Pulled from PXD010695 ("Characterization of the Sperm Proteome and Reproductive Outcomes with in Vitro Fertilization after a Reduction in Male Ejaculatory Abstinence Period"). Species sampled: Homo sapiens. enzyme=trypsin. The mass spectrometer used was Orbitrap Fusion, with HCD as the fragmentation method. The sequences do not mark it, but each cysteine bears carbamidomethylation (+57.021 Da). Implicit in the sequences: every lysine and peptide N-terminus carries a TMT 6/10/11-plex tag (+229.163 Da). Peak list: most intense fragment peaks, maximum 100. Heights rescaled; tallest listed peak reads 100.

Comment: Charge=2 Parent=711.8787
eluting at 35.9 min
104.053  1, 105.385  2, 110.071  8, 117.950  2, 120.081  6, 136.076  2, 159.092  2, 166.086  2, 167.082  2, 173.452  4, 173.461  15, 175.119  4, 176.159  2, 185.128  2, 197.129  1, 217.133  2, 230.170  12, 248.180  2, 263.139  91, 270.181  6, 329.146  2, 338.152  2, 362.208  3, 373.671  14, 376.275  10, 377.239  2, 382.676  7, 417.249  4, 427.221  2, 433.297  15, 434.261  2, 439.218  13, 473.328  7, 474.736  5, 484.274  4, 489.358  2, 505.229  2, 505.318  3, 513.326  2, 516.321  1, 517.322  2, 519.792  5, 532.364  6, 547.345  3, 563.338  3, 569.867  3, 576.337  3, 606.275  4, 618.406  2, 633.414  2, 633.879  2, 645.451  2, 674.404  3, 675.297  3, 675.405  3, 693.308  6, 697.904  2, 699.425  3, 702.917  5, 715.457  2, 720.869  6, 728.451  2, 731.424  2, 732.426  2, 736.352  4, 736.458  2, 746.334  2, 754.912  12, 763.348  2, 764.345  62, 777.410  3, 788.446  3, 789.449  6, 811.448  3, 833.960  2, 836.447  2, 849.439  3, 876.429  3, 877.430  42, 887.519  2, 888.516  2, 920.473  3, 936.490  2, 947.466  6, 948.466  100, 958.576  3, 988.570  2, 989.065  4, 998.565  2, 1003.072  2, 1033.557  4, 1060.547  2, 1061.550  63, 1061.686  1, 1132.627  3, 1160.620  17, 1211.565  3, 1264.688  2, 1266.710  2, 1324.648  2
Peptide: DCTSALALVPF
Certainty: 99%
Other possibilities: n/a
Modified residues: only the fixed ones
Mass error: +0.1 ppm
Intensity explained: 61%
Backbone bonds with an ion: 9 of 10
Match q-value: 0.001
Organism: Homo sapiens
Neutral mass: 1421.743 Da
Order taken from the database: D1-C2
Annotation: 120.081 [F immonium], 166.086 [y1], 185.128 [AL internal], 197.129 [VP internal], 230.170 [whole tag], 263.139 [y2], 362.208 [y3], 505.229 [b2], 606.275 [b3], 675.297 [b4-H2O], 693.308 [b4], 736.352 [a5], 746.334 [b5-H2O], 764.345 [b5], 849.439 [a6], 877.430 [b6], 920.473 [a7], 948.466 [b7], 1033.557 [a8], 1060.547 [y10-H2O], 1061.550 [b8], 1132.627 [a9], 1160.620 [b9]